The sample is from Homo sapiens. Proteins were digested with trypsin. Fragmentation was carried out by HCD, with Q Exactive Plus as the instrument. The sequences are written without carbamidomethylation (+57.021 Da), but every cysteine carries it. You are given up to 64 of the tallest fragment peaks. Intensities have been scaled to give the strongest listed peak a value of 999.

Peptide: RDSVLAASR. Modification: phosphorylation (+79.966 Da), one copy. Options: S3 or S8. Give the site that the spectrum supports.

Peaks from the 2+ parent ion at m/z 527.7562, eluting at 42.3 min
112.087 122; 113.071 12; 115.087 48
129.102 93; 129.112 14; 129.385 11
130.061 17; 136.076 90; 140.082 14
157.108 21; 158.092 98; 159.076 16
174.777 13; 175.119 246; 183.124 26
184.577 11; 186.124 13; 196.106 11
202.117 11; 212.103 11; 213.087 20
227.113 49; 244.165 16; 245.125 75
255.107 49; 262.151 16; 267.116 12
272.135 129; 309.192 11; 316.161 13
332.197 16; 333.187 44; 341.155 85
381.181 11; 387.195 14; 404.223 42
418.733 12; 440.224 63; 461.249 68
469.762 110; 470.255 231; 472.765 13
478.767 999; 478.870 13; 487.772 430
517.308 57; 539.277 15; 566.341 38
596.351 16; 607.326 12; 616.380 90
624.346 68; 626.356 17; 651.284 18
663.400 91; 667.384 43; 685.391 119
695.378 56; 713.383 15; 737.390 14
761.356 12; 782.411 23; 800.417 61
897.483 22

The modification sits at S3, so the peptide is RDS[Phospho]VLAASR. There is a fit between y3 at 333.187, y5 at 517.308 and y6 at 616.380 and S3, and none between y3 at 333.187, y5 at 517.308 and y6 at 616.380 and S8.

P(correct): 99%
Assignments: 175.119 is y1 | 262.151 is y2 | 333.187 is y3 | 404.223 is y4 | 517.308 is y5 | 616.380 is y6 | 272.135 is b2 | 651.284 is b5 | 157.108 is y1-H2O | 158.092 is y1-NH3 | 245.125 is y2-NH3 | 316.161 is y3-NH3 | 387.195 is y4-NH3 | 800.417 is y8-H3PO4 | 255.107 is b2-NH3 | 341.155 is b3-H3PO4 | 440.224 is b4-H3PO4 | 624.346 is b6-H3PO4 | 695.378 is b7-H3PO4 | 782.411 is b8-H3PO4 | 129.112 is a1 | 478.767 is p-H3PO4^2+ | 159.076 is int. AS | 112.087 is Imm-R-NH3